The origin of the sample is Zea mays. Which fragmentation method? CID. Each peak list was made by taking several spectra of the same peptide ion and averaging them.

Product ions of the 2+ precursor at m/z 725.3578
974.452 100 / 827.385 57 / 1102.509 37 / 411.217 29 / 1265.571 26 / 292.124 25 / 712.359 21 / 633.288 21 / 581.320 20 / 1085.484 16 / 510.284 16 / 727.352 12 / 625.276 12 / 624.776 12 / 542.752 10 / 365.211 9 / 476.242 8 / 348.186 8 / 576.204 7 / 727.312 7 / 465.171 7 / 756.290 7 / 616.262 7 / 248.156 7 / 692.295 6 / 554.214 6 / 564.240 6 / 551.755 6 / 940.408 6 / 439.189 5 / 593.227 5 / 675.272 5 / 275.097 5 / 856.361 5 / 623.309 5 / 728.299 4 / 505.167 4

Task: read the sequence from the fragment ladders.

The precursor ion (m/z 725.3578, charge 2+) has a neutral mass of 1448.701 Da.

Here is the y series, read from the C-terminus and starting from water plus a proton (19.018):
y2 248.156: +229.138 = possibly K + T
y3 411.217: +163.061 = Y
y4 510.284: +99.067 = V
y5 581.320: +71.036 = A
y6 712.359: +131.039 = M
y7 827.385: +115.026 = D
y8 974.452: +147.067 = F
y9 1102.509: +128.057 = Q
y10 1265.571: +163.062 = Y
Intact peptide (MH+) less the final y ion: 184.14 = possibly A + L/I

We read the b series from the N-terminus, starting from a proton (1.007):
b(n) 348.186: +347.179 = a gap, not read here
b(n) 476.242: +128.056 = Q
b(n) 623.309: +147.067 = F
b(n) 940.408: +317.099 = a gap, not read here

Reading, N- to C-terminus: <gap 184.14>YQFDMAVY<gap 229.138> (unresolved stretches are given as masses).

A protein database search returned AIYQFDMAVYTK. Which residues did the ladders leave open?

184.14: AI, 184.121 by calculation
229.138: TK, 229.143 by calculation
The whole peptide comes to 1448.701 Da, against 1448.701 measured.

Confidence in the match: firm, 99%
Peak annotations:
mz,ion
248.156,y2
292.124,internal YQ
348.186,b3
411.217,y3
439.189,internal YQF
465.171,internal FDMA
476.242,b4
510.284,y4
542.752,y9-H2O^2+
551.755,y9^2+
554.214,internal YQFD
581.320,y5
623.309,b5
624.776,y10-NH3^2+
625.276,y10-NH3^2+ isotope
633.288,y10^2+
712.359,y6
827.385,y7
940.408,b8
974.452,y8
1085.484,y9-NH3
1102.509,y9
1265.571,y10